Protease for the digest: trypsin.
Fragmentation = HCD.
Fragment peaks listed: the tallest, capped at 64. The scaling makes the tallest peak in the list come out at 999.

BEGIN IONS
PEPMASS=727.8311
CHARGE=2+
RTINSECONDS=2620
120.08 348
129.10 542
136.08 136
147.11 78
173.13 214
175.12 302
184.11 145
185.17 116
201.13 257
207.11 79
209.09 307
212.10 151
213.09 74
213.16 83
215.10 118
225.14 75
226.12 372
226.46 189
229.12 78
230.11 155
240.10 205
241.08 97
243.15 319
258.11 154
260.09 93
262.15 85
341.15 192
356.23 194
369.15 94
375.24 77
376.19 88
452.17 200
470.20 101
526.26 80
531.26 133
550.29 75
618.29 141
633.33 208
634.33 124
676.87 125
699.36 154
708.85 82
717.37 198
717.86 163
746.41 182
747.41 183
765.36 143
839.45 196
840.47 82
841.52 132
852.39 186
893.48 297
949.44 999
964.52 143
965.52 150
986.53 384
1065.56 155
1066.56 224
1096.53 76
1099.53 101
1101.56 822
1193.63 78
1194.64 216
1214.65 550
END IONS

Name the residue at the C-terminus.
Arginine (R)

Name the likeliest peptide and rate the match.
{"VDGSFPSFSPSGDR": 0.99}

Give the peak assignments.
[(949.44, "y9"), (120.08, "imm. F"), (175.12, "y1"), (341.15, "b4-H2O"), (852.39, "y8"), (765.36, "y7"), (618.29, "y6"), (531.26, "y5"), (215.10, "b2"), (260.09, "int. DGS")]

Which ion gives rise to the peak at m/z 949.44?
m/z 949.44 represents y9, namely the last 9 residues (PSFSPSGDR), charge 1+.